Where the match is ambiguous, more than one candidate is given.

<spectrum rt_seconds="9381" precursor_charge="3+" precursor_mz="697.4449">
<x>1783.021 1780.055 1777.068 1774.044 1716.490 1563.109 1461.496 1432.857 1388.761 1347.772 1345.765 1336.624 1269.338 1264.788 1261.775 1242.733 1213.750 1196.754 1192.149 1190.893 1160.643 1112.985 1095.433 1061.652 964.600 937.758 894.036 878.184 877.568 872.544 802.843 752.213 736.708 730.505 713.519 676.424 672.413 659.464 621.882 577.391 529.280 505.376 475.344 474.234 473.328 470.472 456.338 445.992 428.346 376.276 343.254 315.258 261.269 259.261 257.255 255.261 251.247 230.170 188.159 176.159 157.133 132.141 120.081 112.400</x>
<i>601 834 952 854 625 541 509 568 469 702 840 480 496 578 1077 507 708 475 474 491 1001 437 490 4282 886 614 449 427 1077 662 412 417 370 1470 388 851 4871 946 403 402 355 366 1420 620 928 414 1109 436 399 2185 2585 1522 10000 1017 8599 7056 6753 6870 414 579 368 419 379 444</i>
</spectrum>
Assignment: [TMT6plex]-LITDK[TMT6plex]PSFAALVK[TMT6plex], 0.99
PTMs: a TMT 6/10/11-plex tag on the N-terminus, a TMT 6/10/11-plex tag on K5 and a TMT 6/10/11-plex tag on K13
Calculated monoisotopic mass: 2089.3119 Da
Species: Mytilus galloprovincialis
Fragment annotation:
230.170 intact tag
672.413 b4
1061.652 y8
343.254 b1
376.276 y1
315.258 a1
730.505 y5
475.344 y2
456.338 b2
877.568 y6
659.464 y4
964.600 y7
1213.750 b7
474.234 int PSFAA
428.346 a2
120.081 F immonium

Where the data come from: The sample was prepared from Mytilus galloprovincialis. Recorded for this sample: run type: fraction series; material: gills; mixed conditions: control, solvent control (acetone) and TDCPP 10 µg/L at 7 and 28 days; extract: high pH reversed-phase peptide fraction; fraction: fraction 8. Digest: trypsin. Instrument for these spectra: LTQ Orbitrap Elite.